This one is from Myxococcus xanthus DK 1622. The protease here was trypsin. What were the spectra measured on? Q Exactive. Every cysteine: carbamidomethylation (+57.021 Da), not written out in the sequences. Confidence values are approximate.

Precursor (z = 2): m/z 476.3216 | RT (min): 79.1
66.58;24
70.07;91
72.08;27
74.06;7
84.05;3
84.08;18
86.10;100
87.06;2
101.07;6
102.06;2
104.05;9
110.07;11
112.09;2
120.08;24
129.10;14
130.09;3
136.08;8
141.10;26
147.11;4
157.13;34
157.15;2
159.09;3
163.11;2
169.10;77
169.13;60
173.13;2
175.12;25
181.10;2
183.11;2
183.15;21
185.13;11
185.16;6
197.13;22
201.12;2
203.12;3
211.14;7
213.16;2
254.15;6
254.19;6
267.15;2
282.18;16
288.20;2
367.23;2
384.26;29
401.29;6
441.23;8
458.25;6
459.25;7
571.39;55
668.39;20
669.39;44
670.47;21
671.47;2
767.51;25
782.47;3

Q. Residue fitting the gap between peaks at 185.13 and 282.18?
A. For a gap of 97.05, the match is proline (P), with residue mass 97.05.

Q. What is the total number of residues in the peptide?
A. Residue count: 9.

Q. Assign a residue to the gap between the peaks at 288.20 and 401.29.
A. The match is leucine or isoleucine (L/I): gap 113.09, residue mass 113.08.

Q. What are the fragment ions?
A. {"175.12": "y1", "288.20": "y2", "401.29": "y3", "571.39": "y5", "767.51": "y7", "384.26": "y7++", "185.13": "b2", "282.18": "b3", "157.13": "a2", "254.19": "a3", "169.13": "int. PV-CO", "183.15": "int. LP-CO", "197.13": "int. PV", "211.14": "int. LP", "254.15": "int. PVG", "367.23": "int. LPVG", "70.07": "Imm-P", "72.08": "Imm-V", "86.10": "Imm-L/I", "112.09": "Imm-R-NH3"}

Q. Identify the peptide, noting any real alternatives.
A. ALPVGLILR - confident